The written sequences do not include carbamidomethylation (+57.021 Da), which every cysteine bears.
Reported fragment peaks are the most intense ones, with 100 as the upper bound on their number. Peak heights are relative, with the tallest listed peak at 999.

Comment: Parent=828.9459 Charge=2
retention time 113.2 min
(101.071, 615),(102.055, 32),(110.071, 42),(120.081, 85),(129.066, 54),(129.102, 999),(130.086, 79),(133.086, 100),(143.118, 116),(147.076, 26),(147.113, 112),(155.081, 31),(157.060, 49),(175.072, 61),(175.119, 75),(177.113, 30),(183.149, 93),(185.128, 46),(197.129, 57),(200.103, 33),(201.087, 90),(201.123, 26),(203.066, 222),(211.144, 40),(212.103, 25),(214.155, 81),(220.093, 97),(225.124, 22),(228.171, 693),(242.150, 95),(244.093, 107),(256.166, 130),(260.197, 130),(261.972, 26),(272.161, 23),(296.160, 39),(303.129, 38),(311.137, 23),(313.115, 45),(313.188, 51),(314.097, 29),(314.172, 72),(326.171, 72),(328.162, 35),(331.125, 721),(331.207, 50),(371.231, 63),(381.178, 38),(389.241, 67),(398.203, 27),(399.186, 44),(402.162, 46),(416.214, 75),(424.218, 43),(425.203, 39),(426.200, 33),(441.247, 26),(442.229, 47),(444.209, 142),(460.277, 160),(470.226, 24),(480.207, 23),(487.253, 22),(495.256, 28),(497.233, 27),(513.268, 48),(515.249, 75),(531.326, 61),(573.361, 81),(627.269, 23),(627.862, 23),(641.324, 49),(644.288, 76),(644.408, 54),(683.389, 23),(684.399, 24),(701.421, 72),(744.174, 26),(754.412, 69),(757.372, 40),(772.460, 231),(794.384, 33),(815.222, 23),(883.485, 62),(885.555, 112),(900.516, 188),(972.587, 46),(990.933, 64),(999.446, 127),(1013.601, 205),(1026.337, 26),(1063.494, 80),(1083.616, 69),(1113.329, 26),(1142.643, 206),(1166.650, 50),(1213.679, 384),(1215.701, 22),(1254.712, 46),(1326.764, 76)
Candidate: SDQIAELQAQIAELK, 0.99
Modifications: none
Error: +2.6 ppm
Explained intensity: 60%
Protein: Myosin-9 (MYH9, P35579)
Protein positions: 1061-1075
Protein's organism: Homo sapiens
Annotated peaks: Imm-Q = 101.07; Imm-E = 102.06; y1-H2O = 129.10; y1-NH3 = 130.09; y1 = 147.11; a2 = 175.07; b2 = 203.07; y2 = 260.20; IAE-H2O internal = 296.16; a3 = 303.13; b3-H2O = 313.12; QIA internal = 313.19; b3-NH3 = 314.10; IAE internal = 314.17; QAQ internal = 328.16; b3 = 331.13; y3-H2O = 371.23; y3 = 389.24; a4 = 416.21; b4-H2O = 426.20; LQAQ internal = 441.25; QIAE internal = 442.23; b4 = 444.21; y4 = 460.28; a5 = 487.25; b5-H2O = 497.23; b5 = 515.25; y5 = 573.36; b6-NH3 = 627.27; b6 = 644.29; y6-NH3 = 684.40; y6 = 701.42; b7 = 757.37; y7 = 772.46; y8-NH3 = 883.49; y8 = 900.52; y9 = 1013.60; y10 = 1142.64; y11 = 1213.68; y12 = 1326.76

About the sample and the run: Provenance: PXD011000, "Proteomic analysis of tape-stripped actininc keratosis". Organism of origin: Homo sapiens. Sample conditions: material: skin stratum corneum (tape strip); clinical group: actinic keratosis lesion. The proteins underwent trypsin digestion. Instrument used: Q Exactive. Fragmentation used: HCD.